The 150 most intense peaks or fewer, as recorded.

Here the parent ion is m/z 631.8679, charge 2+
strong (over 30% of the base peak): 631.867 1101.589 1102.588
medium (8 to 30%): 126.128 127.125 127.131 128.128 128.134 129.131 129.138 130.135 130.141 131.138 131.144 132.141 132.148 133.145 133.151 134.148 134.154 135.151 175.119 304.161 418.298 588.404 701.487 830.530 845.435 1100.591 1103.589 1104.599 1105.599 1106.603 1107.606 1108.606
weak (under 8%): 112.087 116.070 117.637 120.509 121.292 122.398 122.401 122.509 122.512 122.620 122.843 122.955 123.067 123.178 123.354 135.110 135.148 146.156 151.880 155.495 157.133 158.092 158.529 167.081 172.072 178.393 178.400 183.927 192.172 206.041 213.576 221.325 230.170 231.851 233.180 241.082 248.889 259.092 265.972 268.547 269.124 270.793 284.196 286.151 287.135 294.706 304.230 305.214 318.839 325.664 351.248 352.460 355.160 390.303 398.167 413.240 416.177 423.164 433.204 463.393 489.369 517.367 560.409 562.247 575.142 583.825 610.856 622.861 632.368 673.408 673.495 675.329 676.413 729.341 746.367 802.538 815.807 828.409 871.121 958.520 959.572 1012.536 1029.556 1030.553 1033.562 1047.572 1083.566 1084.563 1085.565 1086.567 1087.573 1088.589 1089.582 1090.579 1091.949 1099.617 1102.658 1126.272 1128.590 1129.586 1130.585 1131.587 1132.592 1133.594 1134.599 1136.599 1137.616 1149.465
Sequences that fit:
1. [TMTpro]-IVALEEER (confidence 99%)
PTMs: a TMTpro tag on the N-terminus | Elemental formula: C49[13C]7H96N12[15N]2O18 | Monoisotopic mass: 1261.7203 Da | Intensity explained: 58% | Backbone bonds with an ion: 7 of 7 | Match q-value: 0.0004 | Residues the ladder does not order: none
Peak labels: Imm-R-NH3 at 112.087, tag reporter at 126.128, tag reporter at 127.125, tag reporter at 127.131, tag reporter at 128.128, tag reporter at 128.134, tag reporter at 129.131, tag reporter at 129.138, tag reporter at 130.135, tag reporter at 130.141, tag reporter at 131.138, tag reporter at 131.144, tag reporter at 132.141, tag reporter at 132.148, tag reporter at 133.145, tag reporter at 133.151, tag reporter at 134.148, tag reporter at 134.154, tag reporter at 135.148, tag reporter at 135.151, y1-NH3+ at 158.092, y1+ at 175.119, int. VAL at 284.196, y2-H2O+ at 286.151, y2-NH3+ at 287.135, y2+ at 304.161, tag ion at 305.214, a1+ at 390.303, int. VALE at 413.240, y3-NH3+ at 416.177, b1+ at 418.298, y3+ at 433.204, a2+ at 489.369, b2+ at 517.367, a3+ at 560.409, y4+ at 562.247, b3+ at 588.404, parent-H2O++ at 622.861, parent++ at 631.867, parent++ isotope at 632.368, a4+ at 673.495, y5+ at 675.329, b4+ at 701.487, y6-NH3+ at 729.341, y6+ at 746.367, a5+ at 802.538, y7-NH3+ at 828.409, b5+ at 830.530, y7+ at 845.435, b6+ at 959.572

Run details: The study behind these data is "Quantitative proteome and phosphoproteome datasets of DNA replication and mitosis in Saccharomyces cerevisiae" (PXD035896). Sample source (organism): Saccharomyces cerevisiae. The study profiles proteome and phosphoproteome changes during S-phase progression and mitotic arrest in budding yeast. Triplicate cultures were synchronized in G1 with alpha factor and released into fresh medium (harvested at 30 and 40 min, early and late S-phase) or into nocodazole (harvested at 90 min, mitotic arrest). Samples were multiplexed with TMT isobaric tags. Conditions of this sample: strain: W303; material: cells; genotype: wild type; medium: YEPD (yeast extract, peptone, glucose); method: TMT isobaric labelling. Proteolysis: trypsin. The experiment used HCD for fragmentation.